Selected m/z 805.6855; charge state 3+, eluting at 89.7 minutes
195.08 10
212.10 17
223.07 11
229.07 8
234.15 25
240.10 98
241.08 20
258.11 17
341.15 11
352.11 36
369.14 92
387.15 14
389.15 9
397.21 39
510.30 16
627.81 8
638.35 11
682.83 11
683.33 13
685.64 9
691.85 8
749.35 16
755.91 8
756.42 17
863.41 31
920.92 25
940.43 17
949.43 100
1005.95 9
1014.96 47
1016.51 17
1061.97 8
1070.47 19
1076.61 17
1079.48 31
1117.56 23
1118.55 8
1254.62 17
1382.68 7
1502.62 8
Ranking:
  EQEMGDDLDQHTNTYQIYSK (near certain, 99%)
PTMs: none; Mass error: +0.6 ppm; Bonds covered: 14 of 19; Protein: Glycine N-acyltransferase-like protein (Gm4952, Q5FW57); Residues whose order the peaks leave open: E1-Q2, D7-L8, N13-Y15, S19-K20
Assignments: 949.43 is y16(2+), 240.10 is b2-18, 369.14 is b3-18, 1014.96 is y17(2+), 397.21 is y3, 1079.48 is y18(2+), 863.41 is y14(2+), 920.92 is y15(2+), 234.15 is y2, 1117.56 is y9, 241.08 is b2-17, 1070.47 is y18-18(2+), 940.43 is y16-18(2+), 258.11 is b2, 1016.51 is y8, 1254.62 is y10, 510.30 is y4, 749.35 is y12(2+), 387.15 is b3, 683.33 is y11-17(2+), 638.35 is y5, 682.83 is y11-18(2+), 1005.95 is y17-18(2+), 627.81 is y10(2+), 691.85 is y11(2+), 1382.68 is y11

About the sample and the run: Material from Mus musculus was analysed. Proteins extracted in 4% SDS, acetone precipitated, reduced/alkylated, LysC/trypsin digested, SDB-RPS StageTip desalted; Easy nLC 1000 with 50 cm C18 column, 240 min gradient, Q Exactive Plus DDA top10 HCD; MaxQuant LFQ. Sample details: material: primary hepatocytes; genotype: liver-specific Cluh knockout. Protein digestion was performed with trypsin. Spectra were acquired by HCD fragmentation.